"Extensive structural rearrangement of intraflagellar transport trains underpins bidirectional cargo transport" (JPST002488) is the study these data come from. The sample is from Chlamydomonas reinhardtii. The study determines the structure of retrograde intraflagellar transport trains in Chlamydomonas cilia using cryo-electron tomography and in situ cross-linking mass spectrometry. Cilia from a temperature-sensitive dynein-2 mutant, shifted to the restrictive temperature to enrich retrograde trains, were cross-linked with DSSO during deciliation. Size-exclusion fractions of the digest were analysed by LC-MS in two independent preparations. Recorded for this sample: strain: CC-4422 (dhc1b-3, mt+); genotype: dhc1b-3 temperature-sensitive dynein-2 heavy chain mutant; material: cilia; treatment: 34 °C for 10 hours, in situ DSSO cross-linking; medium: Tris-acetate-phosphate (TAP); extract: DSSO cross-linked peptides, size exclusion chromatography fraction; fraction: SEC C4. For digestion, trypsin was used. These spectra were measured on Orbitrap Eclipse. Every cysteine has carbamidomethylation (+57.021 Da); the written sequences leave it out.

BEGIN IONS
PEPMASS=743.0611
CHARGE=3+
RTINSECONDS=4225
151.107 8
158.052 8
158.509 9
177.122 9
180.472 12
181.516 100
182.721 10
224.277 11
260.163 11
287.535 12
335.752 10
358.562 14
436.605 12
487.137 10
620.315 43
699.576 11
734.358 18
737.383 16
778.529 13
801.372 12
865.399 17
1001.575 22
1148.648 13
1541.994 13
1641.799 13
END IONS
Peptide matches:
1. LSLRPTFSVFITMNPGYAGR - 0.90
Modifications: none
Calculated monoisotopic mass: 2226.1619 Da
Error: -0.2 ppm
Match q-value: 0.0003
From protein: Dynein axonemal heavy chain 7 (CHLRE_05g244250v5, A0A2K3DSC5)
Species: Chlamydomonas reinhardtii
Precursor neutral mass: 2226.161 Da
Matched peaks:
- 620.315: y6
- 734.358: y7
- 737.383: parent-17^3+
- 865.399: y8
- 1001.575: b9
- 1148.648: b10